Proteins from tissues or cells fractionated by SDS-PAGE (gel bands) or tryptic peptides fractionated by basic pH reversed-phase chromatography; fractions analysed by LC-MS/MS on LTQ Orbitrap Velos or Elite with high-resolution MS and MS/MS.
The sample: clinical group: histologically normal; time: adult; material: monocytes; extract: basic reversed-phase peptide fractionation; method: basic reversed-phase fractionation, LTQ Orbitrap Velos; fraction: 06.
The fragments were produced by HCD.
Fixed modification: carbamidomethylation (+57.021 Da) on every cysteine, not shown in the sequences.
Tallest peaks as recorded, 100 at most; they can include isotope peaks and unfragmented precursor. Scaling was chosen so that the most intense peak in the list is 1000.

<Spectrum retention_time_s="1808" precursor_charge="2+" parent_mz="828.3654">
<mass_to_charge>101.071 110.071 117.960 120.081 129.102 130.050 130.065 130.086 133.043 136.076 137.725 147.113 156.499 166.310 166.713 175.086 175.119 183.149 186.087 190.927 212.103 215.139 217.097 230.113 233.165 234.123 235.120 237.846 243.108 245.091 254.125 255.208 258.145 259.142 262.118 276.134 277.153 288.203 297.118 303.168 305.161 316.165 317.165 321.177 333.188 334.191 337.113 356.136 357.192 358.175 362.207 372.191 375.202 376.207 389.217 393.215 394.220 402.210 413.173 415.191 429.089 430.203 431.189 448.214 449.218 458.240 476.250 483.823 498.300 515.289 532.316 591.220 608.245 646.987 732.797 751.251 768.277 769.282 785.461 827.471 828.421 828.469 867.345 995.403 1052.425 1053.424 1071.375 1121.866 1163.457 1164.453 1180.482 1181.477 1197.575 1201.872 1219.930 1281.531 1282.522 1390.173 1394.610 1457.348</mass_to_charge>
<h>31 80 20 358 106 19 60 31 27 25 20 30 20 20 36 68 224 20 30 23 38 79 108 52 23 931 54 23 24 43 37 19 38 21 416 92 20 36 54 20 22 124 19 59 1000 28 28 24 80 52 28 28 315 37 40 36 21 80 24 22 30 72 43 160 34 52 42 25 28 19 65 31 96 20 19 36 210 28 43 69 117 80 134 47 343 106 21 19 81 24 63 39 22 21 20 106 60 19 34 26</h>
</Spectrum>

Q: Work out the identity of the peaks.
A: 333.188 y3, 234.123 a2, 262.118 b2, 120.081 Imm-F, 1052.425 y9, 375.202 b3, 175.119 y1, 768.277 y6, 448.214 y4, 867.345 y7, 1281.531 y11, 1053.424 y9 isotope, 608.245 y5, 1163.457 y10-NH3, 357.192 b3-H2O, 215.139 int LT, 430.203 y4-H2O, 1180.482 y10, 458.240 b4-H2O, 358.175 b3-NH3, 230.113 int TQ, 995.403 y8, 245.091 b2-NH3, 431.189 y4-NH3, 476.250 b4, 1181.477 y10 isotope, 212.103 int TQ-H2O, 376.207 b3 isotope, 751.251 y6-NH3, 1394.610 y12, 449.218 y4 isotope, 101.071 Imm-Q, 591.220 y5-NH3, 186.087 int QG, 362.207 int FLT, 769.282 y6 isotope, 334.191 y3 isotope, 133.043 Imm-C(cam), 1164.453 y10-NH3 isotope, 415.191 int TQGQ, 259.142 y2-NH3

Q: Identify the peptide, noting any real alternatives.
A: NFLTQGQVCCN(deam)GTR (confidence 0.99)

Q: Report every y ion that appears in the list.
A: y1, y3, y4, y5, y6, y7, y8, y9, y10, y11 and y12.

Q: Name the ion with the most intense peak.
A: The identity of the m/z 333.188 peak is y3: the last 3 residues (GTR), charge 1+.